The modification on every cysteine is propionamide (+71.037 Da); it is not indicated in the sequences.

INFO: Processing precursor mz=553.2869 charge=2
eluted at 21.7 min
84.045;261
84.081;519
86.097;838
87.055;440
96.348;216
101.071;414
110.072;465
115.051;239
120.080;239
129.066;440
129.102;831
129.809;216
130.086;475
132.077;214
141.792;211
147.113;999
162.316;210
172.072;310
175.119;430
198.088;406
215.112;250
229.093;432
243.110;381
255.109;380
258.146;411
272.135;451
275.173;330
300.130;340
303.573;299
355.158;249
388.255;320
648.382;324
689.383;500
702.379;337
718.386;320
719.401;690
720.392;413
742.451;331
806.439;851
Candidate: GGGGASAM(ox)LIQK
Match confidence: confident, 99%
Modifications: oxidation on M8; Formula: C45H80N14O16S; Monoisotopic mass: 1104.5597 Da; Intensity explained: 67%; Bond coverage: 9 of 11; Protein: Acetyl-CoA acetyltransferase, mitochondrial (ACAT1, Q29RZ0); Location: 410-421; Organism: Bos taurus; Cleavage: one end was not made by the enzyme; Order taken from the database: M8-L9
Fragment ions: 84.045 -> Imm-Q-NH3, 84.081 -> Imm-K-NH3, 86.097 -> Imm-L/I, 87.055 -> a2, 101.071 -> Imm-Q, 115.051 -> b2, 129.066 -> int(GA), 129.102 -> y1-H2O, 130.086 -> y1-NH3, 147.113 -> y1, 172.072 -> b3, 229.093 -> b4, 243.110 -> int(GGGA), 258.146 -> y2-NH3, 272.135 -> a5, 275.173 -> y2, 300.130 -> b5, 388.255 -> y3, 648.382 -> y5, 702.379 -> y6-NH3, 719.401 -> y6, 806.439 -> y7

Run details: The origin of the sample is Bos taurus. Enzyme: trypsin. These spectra were measured on Q Exactive HF.